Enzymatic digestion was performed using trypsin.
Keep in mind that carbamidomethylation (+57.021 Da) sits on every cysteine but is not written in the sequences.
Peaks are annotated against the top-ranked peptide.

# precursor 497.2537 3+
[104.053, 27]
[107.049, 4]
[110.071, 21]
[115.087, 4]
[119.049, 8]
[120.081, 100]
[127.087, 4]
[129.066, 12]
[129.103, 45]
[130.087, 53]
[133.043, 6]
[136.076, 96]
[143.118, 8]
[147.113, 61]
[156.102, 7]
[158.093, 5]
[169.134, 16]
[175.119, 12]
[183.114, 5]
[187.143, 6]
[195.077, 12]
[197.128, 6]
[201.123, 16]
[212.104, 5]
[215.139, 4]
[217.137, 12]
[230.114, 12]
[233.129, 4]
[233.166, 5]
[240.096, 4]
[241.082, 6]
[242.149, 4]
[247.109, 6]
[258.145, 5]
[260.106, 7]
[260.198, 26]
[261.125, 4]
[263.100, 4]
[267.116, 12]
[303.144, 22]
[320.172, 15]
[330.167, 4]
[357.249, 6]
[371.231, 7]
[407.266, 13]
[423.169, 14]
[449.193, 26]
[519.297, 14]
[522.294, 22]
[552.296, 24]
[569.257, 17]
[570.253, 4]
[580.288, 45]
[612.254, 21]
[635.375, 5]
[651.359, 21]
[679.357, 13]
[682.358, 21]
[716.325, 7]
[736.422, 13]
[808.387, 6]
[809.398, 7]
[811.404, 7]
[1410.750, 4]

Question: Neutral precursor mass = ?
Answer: That works out to 1488.739 Da: (m/z − 1.00728) × 3.

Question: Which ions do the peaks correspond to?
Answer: 147.113 y(1); 260.198 y(2); 519.297 y(4); 682.358 y(5); 811.404 y(6); 320.172 b(2); 580.288 b(4); 679.357 b(5); 129.103 y(1)-18; 130.087 y(1)-17; 371.231 y(3)-17; 303.144 b(2)-17; 552.296 a(4); 651.359 a(5); 233.129 PY-28 internal; 242.149 QI internal; 260.106 MQ internal; 261.125 PY internal; 423.169 YMQ internal; 104.053 immonium M; 136.076 immonium Y

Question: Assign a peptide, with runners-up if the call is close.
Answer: YRPYVEYMQIK
Conf.: 0.99
Runners-up: none in contention

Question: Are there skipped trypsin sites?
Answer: Missed cleavages: none.

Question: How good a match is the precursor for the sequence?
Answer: From the calculated m/z, 497.2551, an error of -2.8 ppm follows.

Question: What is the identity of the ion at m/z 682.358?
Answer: What appears at m/z 682.358 is y(5), namely the last 5 residues (YMQIK), charge 1+.

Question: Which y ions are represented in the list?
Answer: y1, y2, y4, y5 and y6.